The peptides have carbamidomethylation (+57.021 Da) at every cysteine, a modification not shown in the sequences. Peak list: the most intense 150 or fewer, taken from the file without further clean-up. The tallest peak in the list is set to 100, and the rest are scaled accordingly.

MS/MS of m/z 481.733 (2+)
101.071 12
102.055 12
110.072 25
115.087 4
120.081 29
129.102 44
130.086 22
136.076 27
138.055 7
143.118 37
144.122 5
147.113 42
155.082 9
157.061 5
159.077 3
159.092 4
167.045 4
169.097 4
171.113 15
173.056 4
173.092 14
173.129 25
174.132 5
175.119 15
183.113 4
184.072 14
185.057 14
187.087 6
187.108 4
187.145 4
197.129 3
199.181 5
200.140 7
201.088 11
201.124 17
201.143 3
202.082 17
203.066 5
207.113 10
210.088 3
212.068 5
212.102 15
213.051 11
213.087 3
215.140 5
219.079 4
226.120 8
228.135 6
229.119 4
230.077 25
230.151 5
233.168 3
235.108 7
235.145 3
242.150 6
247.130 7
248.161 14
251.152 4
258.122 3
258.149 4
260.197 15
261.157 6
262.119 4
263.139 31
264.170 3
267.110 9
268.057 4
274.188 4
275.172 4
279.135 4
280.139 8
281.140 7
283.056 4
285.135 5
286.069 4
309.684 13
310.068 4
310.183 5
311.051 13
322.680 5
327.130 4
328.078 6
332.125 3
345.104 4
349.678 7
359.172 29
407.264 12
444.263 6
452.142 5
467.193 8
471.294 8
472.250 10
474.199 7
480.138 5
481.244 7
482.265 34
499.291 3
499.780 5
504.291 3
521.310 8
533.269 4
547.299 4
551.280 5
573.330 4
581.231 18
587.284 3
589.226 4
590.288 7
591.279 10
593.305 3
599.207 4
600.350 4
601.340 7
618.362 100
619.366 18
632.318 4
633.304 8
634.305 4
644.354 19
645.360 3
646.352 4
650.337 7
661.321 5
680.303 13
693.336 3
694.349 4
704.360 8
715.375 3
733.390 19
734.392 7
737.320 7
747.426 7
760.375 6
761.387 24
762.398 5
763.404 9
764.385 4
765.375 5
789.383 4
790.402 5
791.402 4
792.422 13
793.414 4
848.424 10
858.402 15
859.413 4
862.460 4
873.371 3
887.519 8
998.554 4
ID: NDDPNFLK - 0.99
Modified residues: none; Backbone bonds with an ion: 7 of 7; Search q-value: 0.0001
Fragment assignments:
  147.11 y1
  260.20 y2
  407.26 y3
  521.31 y4
  261.16 y4++
  618.36 y5
  309.68 y5++
  733.39 y6
  848.42 y7
  230.08 b2
  345.10 b3
  129.10 y1-H2O
  130.09 y1-NH3
  601.34 y5-NH3
  715.38 y6-H2O
  212.07 b2-H2O
  213.05 b2-NH3
  328.08 b3-NH3
  202.08 a2
  327.13 int. DPN
  359.17 int. PNF
  474.20 int. DPNF
  120.08 imm(F)
  310.18 y5++ isotope
  619.37 y5 isotope
  734.39 y6 isotope

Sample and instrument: Digest: trypsin. Fragmentation used: HCD.